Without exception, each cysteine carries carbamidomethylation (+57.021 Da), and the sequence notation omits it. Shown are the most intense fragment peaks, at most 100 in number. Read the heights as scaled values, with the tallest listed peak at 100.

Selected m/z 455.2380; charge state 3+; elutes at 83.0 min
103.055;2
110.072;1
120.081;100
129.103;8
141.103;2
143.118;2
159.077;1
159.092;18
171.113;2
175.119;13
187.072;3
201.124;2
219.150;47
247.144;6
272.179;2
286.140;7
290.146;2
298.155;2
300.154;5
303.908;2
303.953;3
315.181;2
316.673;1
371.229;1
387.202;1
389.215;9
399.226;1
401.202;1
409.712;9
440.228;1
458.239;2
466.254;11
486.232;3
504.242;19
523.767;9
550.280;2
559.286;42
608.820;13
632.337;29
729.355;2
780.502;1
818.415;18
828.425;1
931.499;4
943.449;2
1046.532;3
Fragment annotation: 175.119 -> y1 | 290.146 -> y2 | 389.215 -> y3 | 504.242 -> y4 | 632.337 -> y5 | 316.673 -> y5^2+ | 818.415 -> y6 | 409.712 -> y6^2+ | 931.499 -> y7 | 466.254 -> y7^2+ | 1046.532 -> y8 | 523.767 -> y8^2+ | 559.286 -> y9^2+ | 608.820 -> y10^2+ | 247.144 -> b2 | 486.232 -> y4-H2O | 401.202 -> y6-NH3^2+ | 550.280 -> y9-H2O^2+ | 219.150 -> a2 | 143.118 -> internal VA-CO | 159.077 -> internal AD-CO | 171.113 -> internal VA | 187.072 -> internal AD | 286.140 -> internal VAD | 300.154 -> internal ADL | 315.181 -> internal WK | 399.226 -> internal VADL | 120.081 -> immonium F | 159.092 -> immonium W
Top hit: FVADLWKDVDR - 0.99
Modifications: none
Molecular formula: C63H94N16O18
Precursor error: -0.8 ppm
Share of listed intensity explained: 91%
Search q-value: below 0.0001
Organism: Mus musculus
Residues whose order the peaks leave open: none

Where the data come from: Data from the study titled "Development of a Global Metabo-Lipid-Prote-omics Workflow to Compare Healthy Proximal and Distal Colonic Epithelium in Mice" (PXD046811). Source species: Mus musculus. The sample: genotype: wild type; health: healthy. Digestion protease: trypsin. The instrument was Q Exactive HF-X, and the fragmentation method was HCD.